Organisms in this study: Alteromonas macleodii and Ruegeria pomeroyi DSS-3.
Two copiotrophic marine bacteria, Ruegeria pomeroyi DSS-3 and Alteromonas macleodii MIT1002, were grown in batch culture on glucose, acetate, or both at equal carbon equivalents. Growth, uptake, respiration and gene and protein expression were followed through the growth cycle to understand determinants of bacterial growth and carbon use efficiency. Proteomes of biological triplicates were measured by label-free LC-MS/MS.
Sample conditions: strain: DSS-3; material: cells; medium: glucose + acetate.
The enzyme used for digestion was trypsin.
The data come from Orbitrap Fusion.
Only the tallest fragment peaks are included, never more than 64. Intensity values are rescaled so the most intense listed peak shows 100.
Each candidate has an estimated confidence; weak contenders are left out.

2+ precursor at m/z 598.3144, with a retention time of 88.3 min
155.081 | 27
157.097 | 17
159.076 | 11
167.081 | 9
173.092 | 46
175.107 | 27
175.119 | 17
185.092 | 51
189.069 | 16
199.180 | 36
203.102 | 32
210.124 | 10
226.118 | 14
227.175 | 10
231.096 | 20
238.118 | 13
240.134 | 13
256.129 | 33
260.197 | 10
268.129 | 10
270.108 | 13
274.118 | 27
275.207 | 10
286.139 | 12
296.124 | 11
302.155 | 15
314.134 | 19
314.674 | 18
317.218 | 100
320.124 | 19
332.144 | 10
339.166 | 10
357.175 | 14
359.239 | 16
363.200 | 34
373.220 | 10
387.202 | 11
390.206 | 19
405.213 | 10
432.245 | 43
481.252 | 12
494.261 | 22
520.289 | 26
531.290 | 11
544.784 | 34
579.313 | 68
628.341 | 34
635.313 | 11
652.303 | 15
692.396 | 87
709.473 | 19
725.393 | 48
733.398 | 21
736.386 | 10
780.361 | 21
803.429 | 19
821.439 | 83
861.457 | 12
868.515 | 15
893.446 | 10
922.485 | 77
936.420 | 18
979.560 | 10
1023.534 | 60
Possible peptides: {"ATTTELFDGLK": "99%"}
Modifications: none | Elemental formula: C53H86N12O19 | Mass error: +0.9 ppm | Explained intensity: 54% | Backbone bonds with an ion: 8 of 10 | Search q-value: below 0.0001 | Source protein: Sarcosine oxidase, alpha subunit family (SPO2345, Q5LQY7) | Location: 85-95 | Species: Ruegeria pomeroyi | Measured neutral mass: 1194.614 Da | Order not fixed by the main ion series: A1-T2, L10-K11
Interpreted peaks: y3+ = 317.218 | y6+ = 692.396 | y7+ = 821.439 | y8+ = 922.485 | y5+ = 579.313 | y9+ = 1023.534 | internal TT-H2O = 185.092 | b2+ = 173.092 | y4+ = 432.245 | b3-H2O+ = 256.129 | internal TT = 203.102 | internal TT-CO = 175.107 | b2-H2O+ = 155.081 | internal TE = 231.096 | internal TTE-H2O = 314.134 | internal FDG = 320.124 | y7-H2O+ = 803.429 | b4-H2O+ = 357.175 | internal DGL = 286.139 | internal TTE = 332.144 | y2+ = 260.197
Probably mixed in: VKVIEALDPVPPGDIAR, 3+, precursor 597.01. Ions: y1+ = 175.119 | y3+ = 359.239 | y5+ = 531.290 | y6+ = 628.341 | y7+ = 725.393 | b8+ = 868.515